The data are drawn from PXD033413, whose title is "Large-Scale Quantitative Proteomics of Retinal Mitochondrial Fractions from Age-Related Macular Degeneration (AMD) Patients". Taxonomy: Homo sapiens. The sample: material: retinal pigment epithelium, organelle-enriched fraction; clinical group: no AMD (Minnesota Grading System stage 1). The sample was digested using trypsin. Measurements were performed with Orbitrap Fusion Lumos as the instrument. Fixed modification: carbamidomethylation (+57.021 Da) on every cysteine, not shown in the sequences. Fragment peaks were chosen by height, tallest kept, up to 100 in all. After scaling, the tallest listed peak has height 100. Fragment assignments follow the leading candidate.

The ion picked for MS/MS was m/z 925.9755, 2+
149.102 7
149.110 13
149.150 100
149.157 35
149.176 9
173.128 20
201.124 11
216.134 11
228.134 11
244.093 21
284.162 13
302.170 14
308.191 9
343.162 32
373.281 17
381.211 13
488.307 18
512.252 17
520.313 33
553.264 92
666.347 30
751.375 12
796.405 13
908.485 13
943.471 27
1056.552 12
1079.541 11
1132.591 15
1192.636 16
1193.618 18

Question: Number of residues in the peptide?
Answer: A total of 16 residues.

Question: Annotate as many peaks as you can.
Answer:
a2	173.128
b2	201.124
y2-H2O	216.134
b3-H2O	284.162
b3	302.170
y3	381.211
y4	512.252
b8	908.485
y8	943.471
y9	1056.552
b10	1079.541
b11	1192.636
y10	1193.618

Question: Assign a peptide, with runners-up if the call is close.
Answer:
1) SITVEQHIGNIFMFSK, probability 99%

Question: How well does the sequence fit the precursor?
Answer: Calculated m/z 925.9771 implies an error of -1.7 ppm.

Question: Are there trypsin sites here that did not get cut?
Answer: Zero.

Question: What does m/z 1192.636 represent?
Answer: The peak at m/z 1192.636 is the ion b11, which here means the first 11 residues (SITVEQHIGNI), charge 1+.

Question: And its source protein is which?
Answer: Thioredoxin-related transmembrane protein 2 (TMX2, Q9Y320), residues 83 to 98.